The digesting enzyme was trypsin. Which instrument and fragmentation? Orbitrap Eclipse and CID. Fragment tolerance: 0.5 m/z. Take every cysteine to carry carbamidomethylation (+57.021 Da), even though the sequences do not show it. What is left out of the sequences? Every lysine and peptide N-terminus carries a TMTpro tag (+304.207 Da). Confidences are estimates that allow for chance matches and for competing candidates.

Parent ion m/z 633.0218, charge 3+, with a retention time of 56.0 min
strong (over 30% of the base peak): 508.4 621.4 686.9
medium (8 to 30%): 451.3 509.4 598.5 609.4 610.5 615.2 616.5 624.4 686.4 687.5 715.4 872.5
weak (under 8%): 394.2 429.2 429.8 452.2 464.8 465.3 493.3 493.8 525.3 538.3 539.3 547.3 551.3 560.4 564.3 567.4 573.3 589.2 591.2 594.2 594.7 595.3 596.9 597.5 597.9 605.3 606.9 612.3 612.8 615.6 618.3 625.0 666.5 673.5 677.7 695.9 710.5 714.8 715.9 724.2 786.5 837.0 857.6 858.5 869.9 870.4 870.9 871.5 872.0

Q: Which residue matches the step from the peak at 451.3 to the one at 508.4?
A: It works out to 57.1, which fits glycine (G) (residue mass 57.0).

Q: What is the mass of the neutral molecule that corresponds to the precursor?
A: 1896.044 Da, the result of (m/z minus 1.00728) times 3.

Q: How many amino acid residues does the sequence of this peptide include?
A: The peptide has 14 residues.

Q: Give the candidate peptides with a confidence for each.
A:
1. EAPALAAGDSTTGK, 99%

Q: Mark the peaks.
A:
451.3 y1
508.4 y2
609.4 y3
710.5 y4
673.5 b4
786.5 b5
857.6 b6
686.4 b12-H2O++
452.2 y1 iso1
509.4 y2 iso1

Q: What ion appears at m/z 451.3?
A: At m/z 451.3 the ion is y1, which denotes the last residue (K), charge 1+.

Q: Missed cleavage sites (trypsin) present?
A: Count: 0.

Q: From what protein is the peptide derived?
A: Putative lipoprotein (KY5_3119c, A0A291Q9G3), residues 48 to 61.

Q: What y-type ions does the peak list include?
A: y1, y2, y3 and y4.